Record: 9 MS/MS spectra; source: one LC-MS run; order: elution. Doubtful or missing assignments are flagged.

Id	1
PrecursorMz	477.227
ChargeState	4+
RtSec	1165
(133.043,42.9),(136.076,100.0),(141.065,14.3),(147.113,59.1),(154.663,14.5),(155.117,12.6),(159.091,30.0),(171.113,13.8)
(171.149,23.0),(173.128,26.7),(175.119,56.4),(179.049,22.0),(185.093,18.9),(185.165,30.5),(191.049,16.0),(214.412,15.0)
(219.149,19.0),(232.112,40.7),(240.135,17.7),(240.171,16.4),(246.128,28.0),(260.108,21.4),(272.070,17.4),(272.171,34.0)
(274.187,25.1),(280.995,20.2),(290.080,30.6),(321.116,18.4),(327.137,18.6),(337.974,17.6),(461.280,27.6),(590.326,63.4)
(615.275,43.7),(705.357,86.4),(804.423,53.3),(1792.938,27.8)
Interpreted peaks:
* 133.043 = imm. C(cam)
* 147.113 = y1
* 461.280 = y4
* 590.326 = y5
* 615.275 = b6
* 705.357 = y6
* 804.423 = y7
Best hit: GEKGDQVEC[Carbamidomethyl]VVDETGRK
Certainty: probable
Theoretical neutral mass: 1904.8898 Da | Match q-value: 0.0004

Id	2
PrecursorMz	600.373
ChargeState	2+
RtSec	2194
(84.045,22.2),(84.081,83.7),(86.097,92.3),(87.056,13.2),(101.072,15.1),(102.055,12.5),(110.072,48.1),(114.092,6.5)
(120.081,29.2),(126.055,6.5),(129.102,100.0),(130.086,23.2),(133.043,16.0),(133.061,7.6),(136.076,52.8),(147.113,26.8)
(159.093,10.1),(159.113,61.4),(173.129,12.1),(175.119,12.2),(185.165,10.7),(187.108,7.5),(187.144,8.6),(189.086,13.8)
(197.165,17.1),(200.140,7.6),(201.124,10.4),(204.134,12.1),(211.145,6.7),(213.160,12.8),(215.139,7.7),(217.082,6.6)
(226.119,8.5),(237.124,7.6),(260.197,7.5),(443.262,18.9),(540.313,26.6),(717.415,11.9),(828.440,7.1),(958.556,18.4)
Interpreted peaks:
* 84.045 = imm. E-18
* 84.081 = imm. K-17
* 86.097 = imm. L/I
* 101.072 = imm. Q
* 102.055 = imm. E
* 129.102 = y1-18
* 130.086 = y1-17
* 147.113 = y1
* 260.197 = y2
* 717.415 = y6
* 828.440 = y7-17
* 958.556 = y8
Best hit: KILQSLEQLK
Certainty: probable
Theoretical neutral mass: 1198.7285 Da | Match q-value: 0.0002

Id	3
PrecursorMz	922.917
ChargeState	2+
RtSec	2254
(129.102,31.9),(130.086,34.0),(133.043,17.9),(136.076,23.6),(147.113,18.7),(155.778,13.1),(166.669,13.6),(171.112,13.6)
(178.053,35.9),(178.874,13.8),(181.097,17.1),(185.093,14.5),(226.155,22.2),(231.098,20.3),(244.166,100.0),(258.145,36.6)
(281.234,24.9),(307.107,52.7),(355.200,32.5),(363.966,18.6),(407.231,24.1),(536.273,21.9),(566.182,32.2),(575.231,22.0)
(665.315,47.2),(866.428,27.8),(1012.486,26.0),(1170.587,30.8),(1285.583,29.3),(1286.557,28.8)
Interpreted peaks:
* 129.102 = y1-18
* 130.086 = y1-17
* 136.076 = imm. Y
* 147.113 = y1
* 185.093 = b2-18
* 226.155 = y2-18
* 244.166 = y2
* 355.200 = y3-18
* 536.273 = y4
* 665.315 = y5
* 1012.486 = y8
* 1170.587 = y10
* 1285.583 = y11
Best hit: TTDNQDGTFTVEYEPK
Certainty: probable
Theoretical neutral mass: 1843.8112 Da | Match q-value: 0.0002

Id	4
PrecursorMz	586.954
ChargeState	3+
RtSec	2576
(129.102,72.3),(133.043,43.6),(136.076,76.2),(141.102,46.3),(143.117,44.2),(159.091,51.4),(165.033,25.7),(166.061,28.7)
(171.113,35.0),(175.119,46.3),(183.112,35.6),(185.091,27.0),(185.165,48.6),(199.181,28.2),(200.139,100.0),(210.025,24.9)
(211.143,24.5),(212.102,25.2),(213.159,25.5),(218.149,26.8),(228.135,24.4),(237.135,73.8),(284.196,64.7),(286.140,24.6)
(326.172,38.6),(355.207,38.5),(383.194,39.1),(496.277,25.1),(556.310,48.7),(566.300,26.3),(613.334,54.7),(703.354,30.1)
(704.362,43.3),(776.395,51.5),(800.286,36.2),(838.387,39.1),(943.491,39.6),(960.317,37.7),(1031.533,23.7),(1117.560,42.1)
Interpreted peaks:
* 129.102 = y1-18
* 200.139 = y2-18
* 218.149 = y2
* 355.207 = y3
* 943.491 = y9
* 1117.560 = y11
Best hit: GAIGDMPSSGGDIFVHAK
Certainty: uncertain

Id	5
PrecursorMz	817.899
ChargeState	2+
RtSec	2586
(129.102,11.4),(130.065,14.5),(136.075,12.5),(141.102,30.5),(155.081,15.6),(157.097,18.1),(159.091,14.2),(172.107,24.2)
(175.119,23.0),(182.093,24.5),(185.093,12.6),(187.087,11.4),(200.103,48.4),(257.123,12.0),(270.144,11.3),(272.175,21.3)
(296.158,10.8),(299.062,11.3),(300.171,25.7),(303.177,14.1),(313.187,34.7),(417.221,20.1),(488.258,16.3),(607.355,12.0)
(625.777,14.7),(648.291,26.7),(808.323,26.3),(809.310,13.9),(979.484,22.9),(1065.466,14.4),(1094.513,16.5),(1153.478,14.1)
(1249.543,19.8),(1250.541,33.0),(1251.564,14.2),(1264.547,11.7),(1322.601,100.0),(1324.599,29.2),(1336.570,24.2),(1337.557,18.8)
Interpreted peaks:
* 136.075 = imm. Y
* 172.107 = a2
* 175.119 = y1
* 182.093 = b2-18
* 200.103 = b2
* 296.158 = b3-17
* 313.187 = b3
* 607.355 = y5
* 979.484 = y8
* 1094.513 = y9
* 1322.601 = y11
Best hit: QAIPMDENEGIYVR
Certainty: probable
Theoretical neutral mass: 1633.7770 Da | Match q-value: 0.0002

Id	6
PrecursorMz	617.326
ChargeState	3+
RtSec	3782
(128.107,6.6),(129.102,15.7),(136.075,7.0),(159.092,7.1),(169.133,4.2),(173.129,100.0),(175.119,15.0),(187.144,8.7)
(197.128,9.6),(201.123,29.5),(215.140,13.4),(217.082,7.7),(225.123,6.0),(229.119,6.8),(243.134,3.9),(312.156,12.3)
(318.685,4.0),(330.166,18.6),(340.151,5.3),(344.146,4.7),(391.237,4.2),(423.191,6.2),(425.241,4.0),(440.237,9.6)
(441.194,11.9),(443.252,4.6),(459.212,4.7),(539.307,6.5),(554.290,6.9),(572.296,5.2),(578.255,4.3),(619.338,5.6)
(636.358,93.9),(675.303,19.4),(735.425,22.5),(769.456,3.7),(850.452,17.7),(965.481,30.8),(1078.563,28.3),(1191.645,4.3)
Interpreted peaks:
* 169.133 = internal VP-28
* 173.129 = a2
* 175.119 = y1
* 187.144 = internal TL-28
* 197.128 = internal VP
* 201.123 = b2
* 215.140 = internal TL
* 217.082 = internal DT
* 225.123 = internal EL-18
* 229.119 = internal VE
* 243.134 = internal EL
* 312.156 = b3-18
* 318.685 = y5^2+
* 330.166 = b3
* 344.146 = internal LDD
* 425.241 = b4-18
* 440.237 = y3
* 443.252 = b4
* 459.212 = internal ELDT
* 539.307 = y4
* 636.358 = y5
* 735.425 = y6
* 850.452 = y7
* 965.481 = y8
* 1078.563 = y9
* 1191.645 = y10
Best hit: TVELDTLLDDVPVQHR
Certainty: secure
Theoretical neutral mass: 1848.9581 Da | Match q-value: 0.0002

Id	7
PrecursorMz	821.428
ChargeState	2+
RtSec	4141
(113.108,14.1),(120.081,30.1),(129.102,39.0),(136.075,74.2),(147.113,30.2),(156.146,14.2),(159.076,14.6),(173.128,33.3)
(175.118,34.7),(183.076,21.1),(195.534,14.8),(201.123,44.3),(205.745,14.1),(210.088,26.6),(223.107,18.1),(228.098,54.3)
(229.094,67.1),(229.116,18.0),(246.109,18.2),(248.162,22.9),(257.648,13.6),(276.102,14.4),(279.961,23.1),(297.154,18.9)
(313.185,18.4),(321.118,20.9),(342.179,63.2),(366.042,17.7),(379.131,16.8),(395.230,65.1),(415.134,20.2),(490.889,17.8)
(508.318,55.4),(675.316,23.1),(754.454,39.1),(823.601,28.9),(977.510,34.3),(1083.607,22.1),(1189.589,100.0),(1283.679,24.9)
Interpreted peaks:
* 120.081 = imm. F
* 129.102 = y1-18
* 147.113 = y1
* 159.076 = b2
* 228.098 = b3-18
* 246.109 = b3
* 248.162 = y2
* 395.230 = y3
* 508.318 = y4
* 754.454 = y6
* 1283.679 = y11
Best hit: ASSLNSNDVFVIFTK
Certainty: secure
Theoretical neutral mass: 1640.8410 Da | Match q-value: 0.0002

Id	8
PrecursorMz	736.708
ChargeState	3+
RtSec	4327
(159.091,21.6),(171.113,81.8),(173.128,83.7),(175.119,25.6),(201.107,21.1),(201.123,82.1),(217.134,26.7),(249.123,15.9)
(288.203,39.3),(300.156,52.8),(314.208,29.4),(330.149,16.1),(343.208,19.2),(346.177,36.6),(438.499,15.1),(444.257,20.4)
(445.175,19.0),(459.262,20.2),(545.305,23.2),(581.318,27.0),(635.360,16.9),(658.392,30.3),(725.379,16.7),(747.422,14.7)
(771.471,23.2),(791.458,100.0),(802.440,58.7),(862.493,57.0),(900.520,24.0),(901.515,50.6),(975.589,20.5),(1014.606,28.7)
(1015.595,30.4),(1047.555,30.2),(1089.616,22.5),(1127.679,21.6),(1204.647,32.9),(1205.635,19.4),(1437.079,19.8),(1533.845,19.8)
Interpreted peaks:
* 171.113 = b2
* 175.119 = y1
* 300.156 = b3
* 330.149 = internal PMT
* 343.208 = y3
* 444.257 = y4
* 445.175 = internal PMTD
* 545.305 = y10^2+
* 581.318 = y5
* 791.458 = y7
* 862.493 = y8
* 975.589 = y9
* 1089.616 = y10
* 1204.647 = y11
Best hit: GIEFPMTDLDNLAPIHTPAR
Certainty: secure
Theoretical neutral mass: 2207.1045 Da | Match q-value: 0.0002
Probable co-eluting peptide: TVLIM[Oxidation]ELINNVAK (2+), giving b2 201.123, b3 314.208, y6 658.392, y7 771.471, y8 900.520, y9 1047.555

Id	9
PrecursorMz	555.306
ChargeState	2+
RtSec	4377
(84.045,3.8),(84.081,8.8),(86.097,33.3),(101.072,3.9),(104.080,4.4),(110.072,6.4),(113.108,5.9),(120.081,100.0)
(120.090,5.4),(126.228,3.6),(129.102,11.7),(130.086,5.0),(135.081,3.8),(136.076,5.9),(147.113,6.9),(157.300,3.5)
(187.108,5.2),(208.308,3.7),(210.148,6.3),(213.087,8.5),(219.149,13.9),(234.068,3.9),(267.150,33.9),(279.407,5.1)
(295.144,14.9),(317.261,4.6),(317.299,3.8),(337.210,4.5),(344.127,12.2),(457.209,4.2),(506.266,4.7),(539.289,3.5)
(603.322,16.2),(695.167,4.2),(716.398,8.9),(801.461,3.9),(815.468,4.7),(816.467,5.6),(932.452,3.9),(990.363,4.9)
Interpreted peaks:
* 84.081 = imm. K-17
* 86.097 = imm. L/I
* 120.081 = imm. F
* 129.102 = y1-18
* 130.086 = y1-17
* 147.113 = y1
* 213.087 = internal PD
* 267.150 = a2
* 295.144 = b2
* 344.127 = internal PDM
* 457.209 = internal LPDM
* 506.266 = y4
* 603.322 = y5
* 716.398 = y6
* 815.468 = y7
Best hit: FFVLPDMLK
Certainty: secure
Theoretical neutral mass: 1108.5991 Da | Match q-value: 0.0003

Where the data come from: Organism: Elysia crispata. The study characterises the protein composition of mucus secreted by the photosynthetic sea slug Elysia crispata. Mucus was collected from laboratory-reared adults as three pooled samples (seven animals each) to assess sampling reproducibility and annotate mucus protein functions. Mucus extracted in Tris/urea/SDS buffer, reduced, alkylated, acetone-precipitated; SDS-PAGE, in-gel trypsin digestion; nanoLC (EASY-Spray C18, 120 min gradient) on Q Exactive Orbitrap MS/MS. The sample: material: mucus; time: adult. Digest: trypsin. Acquisition details: instrument Q Exactive, fragmentation HCD.